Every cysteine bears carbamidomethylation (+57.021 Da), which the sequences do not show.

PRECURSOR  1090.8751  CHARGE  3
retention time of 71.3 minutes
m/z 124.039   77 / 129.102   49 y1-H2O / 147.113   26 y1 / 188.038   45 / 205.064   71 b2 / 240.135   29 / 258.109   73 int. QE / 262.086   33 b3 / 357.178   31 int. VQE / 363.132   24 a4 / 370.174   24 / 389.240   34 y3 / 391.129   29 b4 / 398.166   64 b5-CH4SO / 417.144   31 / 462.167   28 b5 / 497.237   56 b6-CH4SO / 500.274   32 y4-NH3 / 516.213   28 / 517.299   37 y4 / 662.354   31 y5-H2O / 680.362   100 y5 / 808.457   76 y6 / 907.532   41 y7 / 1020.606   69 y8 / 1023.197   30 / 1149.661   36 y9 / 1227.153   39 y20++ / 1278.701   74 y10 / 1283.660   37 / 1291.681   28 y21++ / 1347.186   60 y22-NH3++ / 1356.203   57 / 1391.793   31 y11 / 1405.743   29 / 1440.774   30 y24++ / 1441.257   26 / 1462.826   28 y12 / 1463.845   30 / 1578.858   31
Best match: GM[+15.9949]GEAVQEFVDKEEKDAIEELVKYQLEK
Match confidence: 99%
Modified residues: oxidation on M2
Share of listed intensity explained: 72%
Protein match: Double-strand break repair protein MRE11 (MRE11, P49959)
Residues: 453-480
Neutral mass: 3269.603 Da

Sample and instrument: Sample: Homo sapiens. Sample conditions: clinical group: histologically normal; time: fetal; material: ovary; extract: basic reversed-phase peptide fractionation; method: basic reversed-phase fractionation, LTQ Orbitrap Elite; fraction: 10. The proteins were cleaved with trypsin. Fragmented by HCD.